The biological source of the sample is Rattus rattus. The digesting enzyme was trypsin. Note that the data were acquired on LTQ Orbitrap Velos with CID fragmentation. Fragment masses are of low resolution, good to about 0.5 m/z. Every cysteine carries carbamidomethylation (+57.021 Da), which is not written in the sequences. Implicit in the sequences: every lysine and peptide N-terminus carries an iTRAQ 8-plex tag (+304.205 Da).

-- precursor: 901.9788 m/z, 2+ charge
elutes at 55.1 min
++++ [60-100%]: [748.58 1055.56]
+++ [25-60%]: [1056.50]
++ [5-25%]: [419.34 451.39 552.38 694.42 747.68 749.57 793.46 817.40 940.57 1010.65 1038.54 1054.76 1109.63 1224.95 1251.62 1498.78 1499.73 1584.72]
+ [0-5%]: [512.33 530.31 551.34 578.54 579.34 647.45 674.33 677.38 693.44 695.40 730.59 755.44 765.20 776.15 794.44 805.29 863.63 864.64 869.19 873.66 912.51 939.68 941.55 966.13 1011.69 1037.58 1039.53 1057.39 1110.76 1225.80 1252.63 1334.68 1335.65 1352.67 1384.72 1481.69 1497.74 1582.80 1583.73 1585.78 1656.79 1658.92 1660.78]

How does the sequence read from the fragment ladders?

The precursor appears at m/z 901.9788 with charge 2+; its neutral mass is 1801.943 Da.

Reading from the C-terminal end, the y series starts at water plus a proton (19.018):
y1 451.39: +432.37 = K(+304.21)
y2 552.38: +100.99 = T
y4 748.58: +196.20 = a gap that could be P + V
y5 863.63: +115.05 = D
y6 1010.65: +147.02 = F
y7 1109.63: +98.98 = V
y9 1384.72: +275.09 = a gap that could be C(+57.02) + D, or F + Q, or M(+15.99) + Q
Between the last y ion and the whole peptide (MH+): 418.23 = N with the terminal +304.21

The b ladder begins at 1.007 (a proton) and is read from the N-terminus:
b1 419.34: +418.33 = N with the terminal +304.21
b2 579.34: +160.00 = C(+57.02)
b3 694.42: +115.08 = D
b4 793.46: +99.04 = V
b5 940.57: +147.11 = F
b6 1055.56: +114.99 = D
b8 1251.62: +196.06 = a gap that could be P + V
b9 1352.67: +101.05 = T
Remainder from the last b ion to MH+ minus water: 432.27 = K(+304.21)

The steps fix NCDVFD<gap 196.06>TK, where a mass stands for residues that they leave open.

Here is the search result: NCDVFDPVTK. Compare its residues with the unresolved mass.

PV weighs 196.121, for the gap of 196.06.
Whole peptide: calculated 1801.949 Da, measured 1801.943.

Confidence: high, 99%
Annotated peaks: 1055.56: b6, 748.58: y4, 1056.50: b6 iso1, 694.42: b3, 749.57: y4 iso1, 793.46: b4, 940.57: b5, 1109.63: y7, 1251.62: b8, 552.38: y2, 451.39: y1, 1038.54: b6-NH3, 1010.65: y6, 419.34: b1, 695.40: b3 iso1, 863.63: y5, 1110.76: y7 iso1, 1252.63: b8 iso1, 730.59: y4-H2O, 579.34: b2, 1334.68: b9-H2O, 1037.58: b6-H2O, 941.55: b5 iso1, 794.44: b4 iso1, 1384.72: y9, 1352.67: b9, 1039.53: b6-NH3 iso1, 912.51: a5, 677.38: b3-NH3, 1011.69: y6 iso1, 864.64: y5 iso1, 551.34: a2